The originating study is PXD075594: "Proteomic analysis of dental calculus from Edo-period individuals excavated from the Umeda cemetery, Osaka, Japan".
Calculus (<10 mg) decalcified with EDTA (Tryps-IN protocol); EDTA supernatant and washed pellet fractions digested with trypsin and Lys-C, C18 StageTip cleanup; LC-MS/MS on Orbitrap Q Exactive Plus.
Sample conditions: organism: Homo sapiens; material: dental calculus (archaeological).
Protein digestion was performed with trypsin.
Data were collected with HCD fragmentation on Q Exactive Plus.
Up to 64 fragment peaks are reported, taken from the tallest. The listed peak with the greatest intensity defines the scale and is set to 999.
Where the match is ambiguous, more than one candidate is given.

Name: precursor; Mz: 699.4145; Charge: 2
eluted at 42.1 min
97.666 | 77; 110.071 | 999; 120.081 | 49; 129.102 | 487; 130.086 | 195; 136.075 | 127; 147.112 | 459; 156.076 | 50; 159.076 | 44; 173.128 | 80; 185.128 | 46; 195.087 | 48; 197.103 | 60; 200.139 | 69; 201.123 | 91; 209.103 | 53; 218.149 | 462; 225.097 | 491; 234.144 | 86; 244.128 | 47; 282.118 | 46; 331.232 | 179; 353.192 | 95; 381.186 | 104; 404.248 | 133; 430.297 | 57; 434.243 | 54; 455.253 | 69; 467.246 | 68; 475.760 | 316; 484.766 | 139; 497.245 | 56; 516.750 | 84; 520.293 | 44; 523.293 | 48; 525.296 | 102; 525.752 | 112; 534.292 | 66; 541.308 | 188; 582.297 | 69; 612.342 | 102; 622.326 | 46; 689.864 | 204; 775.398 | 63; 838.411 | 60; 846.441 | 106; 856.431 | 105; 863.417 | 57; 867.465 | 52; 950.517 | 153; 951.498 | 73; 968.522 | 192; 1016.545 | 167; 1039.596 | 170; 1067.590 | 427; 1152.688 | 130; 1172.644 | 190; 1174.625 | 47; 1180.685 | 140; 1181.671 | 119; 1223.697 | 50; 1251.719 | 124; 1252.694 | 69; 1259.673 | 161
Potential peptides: {"LNRIAGGNATVIAK": "90%"}
Modified residues: none
Molecular formula: C60H108N20O18
Error: -0.4 ppm
Share of listed intensity explained: 46%
Order taken from the database: L1-A9
Ion assignments:
y1 +K	147.112
y2 +A	218.149
y3 +I	331.232
y4 +V	430.297
b9	867.465
b9++	434.243
b10 +T	968.522
b10++	484.766
b11 +V	1067.590
b11++	534.292
b12 +I	1180.685
b13 +A	1251.719
y1-H2O	129.102
y1-NH3	130.086
y2-NH3	201.123
y12-H2O	1152.688
b10-H2O	950.517
b10-NH3	951.498
b10-H2O++	475.760
b11-H2O++	525.296
a2	200.139
a11	1039.596